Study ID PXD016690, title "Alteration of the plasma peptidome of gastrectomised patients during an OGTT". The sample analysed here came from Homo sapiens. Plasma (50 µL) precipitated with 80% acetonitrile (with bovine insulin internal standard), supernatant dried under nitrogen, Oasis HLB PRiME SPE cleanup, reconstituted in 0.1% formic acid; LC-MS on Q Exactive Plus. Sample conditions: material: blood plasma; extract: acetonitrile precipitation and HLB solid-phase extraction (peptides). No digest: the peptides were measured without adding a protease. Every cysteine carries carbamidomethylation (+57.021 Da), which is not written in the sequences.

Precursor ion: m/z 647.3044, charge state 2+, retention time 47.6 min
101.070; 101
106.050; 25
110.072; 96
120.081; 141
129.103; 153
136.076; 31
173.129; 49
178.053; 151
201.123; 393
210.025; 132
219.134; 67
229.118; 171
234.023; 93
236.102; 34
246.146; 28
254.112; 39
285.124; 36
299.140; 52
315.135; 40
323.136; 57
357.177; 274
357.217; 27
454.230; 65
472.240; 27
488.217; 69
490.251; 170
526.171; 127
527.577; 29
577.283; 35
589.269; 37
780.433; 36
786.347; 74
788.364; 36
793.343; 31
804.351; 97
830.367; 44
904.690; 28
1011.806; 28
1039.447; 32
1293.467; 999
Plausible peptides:
1. DIQMTQSPSSLS: 99%
Modifications: none
Elemental formula: C52H88N14O22S
Theoretical neutral mass: 1292.5918 Da
Error: +1.9 ppm
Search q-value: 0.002
Measured neutral mass: 1292.594 Da
Ion assignments: Imm-Q = 101.070, y(1) = 106.050, a(2) = 201.123, y(2) = 219.134, b(2) = 229.118, b(3) = 357.177, y(5)-H2O = 472.240, b(4) = 488.217, y(5) = 490.251, y(6) = 577.283, b(5) = 589.269, b(7)-H2O = 786.347, b(7) = 804.351